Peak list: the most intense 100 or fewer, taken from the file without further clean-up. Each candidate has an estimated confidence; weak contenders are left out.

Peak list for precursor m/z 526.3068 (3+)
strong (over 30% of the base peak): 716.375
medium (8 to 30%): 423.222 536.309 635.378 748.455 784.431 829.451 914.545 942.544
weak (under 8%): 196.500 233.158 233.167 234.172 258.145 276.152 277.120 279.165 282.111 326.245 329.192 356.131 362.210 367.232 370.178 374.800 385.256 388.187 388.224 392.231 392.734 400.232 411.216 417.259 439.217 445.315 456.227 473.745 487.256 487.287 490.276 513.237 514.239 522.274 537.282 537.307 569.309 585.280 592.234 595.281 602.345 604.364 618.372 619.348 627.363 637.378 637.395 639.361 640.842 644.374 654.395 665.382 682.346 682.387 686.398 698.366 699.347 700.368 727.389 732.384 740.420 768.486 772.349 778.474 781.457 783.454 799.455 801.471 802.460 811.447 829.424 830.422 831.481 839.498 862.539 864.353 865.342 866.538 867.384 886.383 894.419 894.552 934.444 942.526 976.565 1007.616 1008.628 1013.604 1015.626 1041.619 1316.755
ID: FIRPSDLVILFEK
How sure: 0.75
Close rivals: FIRPSDLIVLFEK - 0.20
Peak identities under the best match: 716.375 (b6) | 536.309 (y4) | 829.451 (b7) | 748.455 (y6) | 423.222 (y3) | 258.145 (y2-H2O) | 417.259 (b3) | 1316.755 (y11) | 276.152 (y2) | 811.447 (b7-H2O) | 400.232 (b3-NH3) | 1041.619 (b9) | 233.167 (a2) | 277.120 (internal FE) | 698.366 (b6-H2O) | 976.565 (y8) | 699.347 (b6-NH3) | 326.245 (internal LVI) | 1013.604 (a9)

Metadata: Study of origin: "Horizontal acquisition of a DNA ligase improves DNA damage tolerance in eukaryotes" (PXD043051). Sampled organism(s): Adineta vaga. The sample: material: whole animal soluble protein extract. For digestion, trypsin was used. Instrument for these spectra: timsTOF Pro.